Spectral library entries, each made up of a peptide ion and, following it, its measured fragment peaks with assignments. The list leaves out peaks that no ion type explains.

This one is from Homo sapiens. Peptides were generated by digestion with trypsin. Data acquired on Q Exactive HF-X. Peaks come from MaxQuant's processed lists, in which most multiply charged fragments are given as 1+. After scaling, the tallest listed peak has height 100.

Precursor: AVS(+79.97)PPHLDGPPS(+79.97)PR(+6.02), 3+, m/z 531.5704
1158.540 / 6% y10; 1157.618 / 72% y11-H3PO4; 1060.562 / 16% y10-H3PO4; 963.511 / 71% y9-H3PO4; 924.426 / 6% y8; 826.456 / 26% y8-H3PO4; 811.348 / 10% y7; 713.365 / 34% y7-H3PO4;
628.308 / 38% y11 2+; 598.343 / 51% y6-H3PO4; 560.286 / 13% int(PPHLD); 541.320 / 7% y5-H3PO4; 444.266 / 28% y4-H3PO4; 338.111 / 7% b3; 278.192 / 100% y2; 240.135 / 8% b3-H3PO4;
235.119 / 10% int(PH)
Estimated probability: 99%

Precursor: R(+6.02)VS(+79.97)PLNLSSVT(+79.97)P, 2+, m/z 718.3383
1222.630 / 98% b11-H3PO4; 1139.589 / 24% b10; 1121.577 / 71% b10-H2O; 1111.592 / 31% a10; 1041.614 / 40% b10-H3PO4; 1022.512 / 38% b9-H2O; 942.552 / 19% b9-H3PO4; 935.483 / 74% b8-H2O;
909.509 / 23% y9-H3PO4; 866.454 / 64% b7; 855.508 / 28% b8-H3PO4; 753.374 / 100% b6; 655.401 / 30% b6-H3PO4; 639.331 / 30% b5; 472.240 / 21% y5-H3PO4; 385.209 / 22% y4-H3PO4;
331.219 / 95% b3-H3PO4; 298.176 / 42% y3-H3PO4; 297.085 / 26% y2; 279.074 / 70% y2-H2O; 262.197 / 26% b2
Estimated probability: 99%